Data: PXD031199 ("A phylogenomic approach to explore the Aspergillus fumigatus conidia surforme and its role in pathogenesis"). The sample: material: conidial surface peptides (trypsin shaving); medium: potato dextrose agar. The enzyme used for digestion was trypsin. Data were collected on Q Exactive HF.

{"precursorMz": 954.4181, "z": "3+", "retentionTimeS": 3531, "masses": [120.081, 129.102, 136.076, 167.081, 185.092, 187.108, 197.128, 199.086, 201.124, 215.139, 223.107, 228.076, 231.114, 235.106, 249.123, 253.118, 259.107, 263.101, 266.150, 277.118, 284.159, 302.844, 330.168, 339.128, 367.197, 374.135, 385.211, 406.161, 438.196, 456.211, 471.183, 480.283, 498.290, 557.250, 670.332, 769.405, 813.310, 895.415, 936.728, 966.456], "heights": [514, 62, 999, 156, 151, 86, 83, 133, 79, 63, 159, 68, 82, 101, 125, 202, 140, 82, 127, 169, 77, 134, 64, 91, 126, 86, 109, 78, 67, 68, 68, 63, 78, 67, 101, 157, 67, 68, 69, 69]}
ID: GDPSVTLVGGPSGNDGGNSVEFEFDSSYA (tentative)
Precursor neutral mass: 2860.232 Da
Peak assignments: 120.08: immonium F; 136.08: immonium Y; 167.08: internal PS-H2O; 185.09: internal PS; 187.11: internal SV; 197.13: internal TL-H2O; 201.12: internal VT; 215.14: internal TL; 235.11: y2-H2O; 249.12: internal EF-CO; 253.12: y2; 259.11: internal EF-H2O; 263.10: internal FD; 266.15: internal PSV-H2O; 277.12: internal EF; 284.16: internal PSV; 339.13: b4-H2O; 406.16: internal EFE; 438.20: b5-H2O; 456.21: b5; 471.18: internal PSGND; 498.29: internal PSVTL; 557.25: b6; 670.33: b7; 769.41: b8